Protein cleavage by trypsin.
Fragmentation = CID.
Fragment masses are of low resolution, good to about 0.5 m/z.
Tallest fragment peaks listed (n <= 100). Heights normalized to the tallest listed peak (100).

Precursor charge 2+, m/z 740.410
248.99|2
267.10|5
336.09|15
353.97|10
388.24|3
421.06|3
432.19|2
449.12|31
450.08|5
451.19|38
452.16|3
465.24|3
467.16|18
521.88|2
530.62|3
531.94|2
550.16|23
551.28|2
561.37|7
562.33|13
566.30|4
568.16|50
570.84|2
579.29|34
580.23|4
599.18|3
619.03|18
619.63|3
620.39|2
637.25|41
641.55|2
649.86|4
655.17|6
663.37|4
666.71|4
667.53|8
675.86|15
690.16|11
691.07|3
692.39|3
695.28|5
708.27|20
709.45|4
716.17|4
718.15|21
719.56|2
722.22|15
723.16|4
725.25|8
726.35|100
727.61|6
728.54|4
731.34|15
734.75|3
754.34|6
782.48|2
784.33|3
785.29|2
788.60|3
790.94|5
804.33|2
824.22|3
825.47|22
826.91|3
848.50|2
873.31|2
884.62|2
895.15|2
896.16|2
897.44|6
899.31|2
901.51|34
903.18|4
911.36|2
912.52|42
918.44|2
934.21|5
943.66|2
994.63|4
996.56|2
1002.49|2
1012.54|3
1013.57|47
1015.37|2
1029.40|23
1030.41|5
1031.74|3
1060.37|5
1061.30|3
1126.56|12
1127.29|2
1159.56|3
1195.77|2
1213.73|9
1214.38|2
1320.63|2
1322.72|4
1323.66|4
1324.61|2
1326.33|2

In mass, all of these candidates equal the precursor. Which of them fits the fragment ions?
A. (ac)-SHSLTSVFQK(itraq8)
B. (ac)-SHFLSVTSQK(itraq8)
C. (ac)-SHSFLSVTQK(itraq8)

(ac)-SHSLTSVFQK(itraq8) (A).

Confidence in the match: 0.99
Peaks accounted for: 248.99 is b2-H2O+; 267.10 is b2+; 336.09 is b3-H2O+; 353.97 is b3+; 449.12 is b4-H2O+; 450.08 is b4-H2O+ M+1; 451.19 is y1+; 452.16 is y1+ M+1; 467.16 is b4+; 550.16 is b5-H2O+; 551.28 is b5-H2O+ M+1; 561.37 is y2-H2O+; 562.33 is y2-NH3+; 568.16 is b5+; 579.29 is y2+; 580.23 is y2+ M+1; 637.25 is b6-H2O+; 655.17 is b6+; 675.86 is y9++; 708.27 is y3-H2O+; 709.45 is y3-H2O+ M+1; 726.35 is y3+; 731.34 is precursor-H2O++; 754.34 is b7+; 825.47 is y4+; 873.31 is a8+; 901.51 is b8+; 912.52 is y5+; 1013.57 is y6+; 1029.40 is b9+; 1030.41 is b9+ M+1; 1126.56 is y7+; 1213.73 is y8+